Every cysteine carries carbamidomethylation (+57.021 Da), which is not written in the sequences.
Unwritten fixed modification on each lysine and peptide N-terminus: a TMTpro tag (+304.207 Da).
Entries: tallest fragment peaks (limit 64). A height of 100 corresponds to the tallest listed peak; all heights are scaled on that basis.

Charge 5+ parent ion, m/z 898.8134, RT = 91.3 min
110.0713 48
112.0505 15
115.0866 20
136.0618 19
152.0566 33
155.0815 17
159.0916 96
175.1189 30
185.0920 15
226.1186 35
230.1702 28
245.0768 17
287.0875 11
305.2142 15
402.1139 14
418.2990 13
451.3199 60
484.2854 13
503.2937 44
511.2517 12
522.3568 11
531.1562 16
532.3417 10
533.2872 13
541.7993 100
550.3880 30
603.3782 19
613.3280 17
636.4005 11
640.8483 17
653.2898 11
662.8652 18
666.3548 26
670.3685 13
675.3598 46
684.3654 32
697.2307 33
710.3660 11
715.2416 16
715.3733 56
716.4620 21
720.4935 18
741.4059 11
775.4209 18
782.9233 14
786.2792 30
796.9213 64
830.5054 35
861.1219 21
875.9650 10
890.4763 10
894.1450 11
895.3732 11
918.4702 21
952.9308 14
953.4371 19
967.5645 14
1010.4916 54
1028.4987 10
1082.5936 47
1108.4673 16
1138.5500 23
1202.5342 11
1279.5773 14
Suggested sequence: LNALNHDPTSPQWGPGPSGEQPMEGSHQGAPES(+79.97)PDSLQR (confidence 90%)
Chemical formula: C181[13C]7H287N54[15N]2O68PS
Calculated monoisotopic mass: 4489.0355 Da
Precursor mass error: -1.1 ppm
Explained intensity: 61%
Backbone bonds with an ion: 15 of 38
Protein match: Xin actin-binding repeat-containing protein 1 (XIRP1, Q702N8)
Protein positions: 1428-1466
Species: Homo sapiens
Measured neutral mass: 4489.031 Da
Marked peaks: 541.7993 = b7(2+) | 159.0916 = W immonium | 796.9213 = b12(2+) | 715.3733 = y6 | 1010.4916 = y9-H3PO4 | 110.0713 = H immonium | 1082.5936 = b7 | 675.3598 = b10-H2O(2+) | 503.2937 = y4 | 226.1186 = int. PQ | 830.5054 = b5 | 684.3654 = b10(2+) | 175.1189 = y1 | 1138.5500 = y11-H3PO4 | 716.4620 = b4 | 918.4702 = b14(2+) | 603.3782 = b3 | 953.4371 = y18-H3PO4(2+) M+1 | 155.0815 = int. GP | 640.8483 = b9(2+) | 1108.4673 = y9 | 305.2142 = tag ion | 185.0920 = int. SP | 967.5645 = b6 | 952.9308 = y18-H3PO4(2+) | 418.2990 = b1 | 484.2854 = b6(2+) | 533.2872 = b7-NH3(2+) | 511.2517 = int. PTSPQ | 532.3417 = b2

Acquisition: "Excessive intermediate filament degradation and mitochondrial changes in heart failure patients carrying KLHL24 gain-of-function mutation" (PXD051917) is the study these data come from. The sample was taken from Homo sapiens. Digested with trypsin. These are HCD spectra acquired on Orbitrap Exploris 480.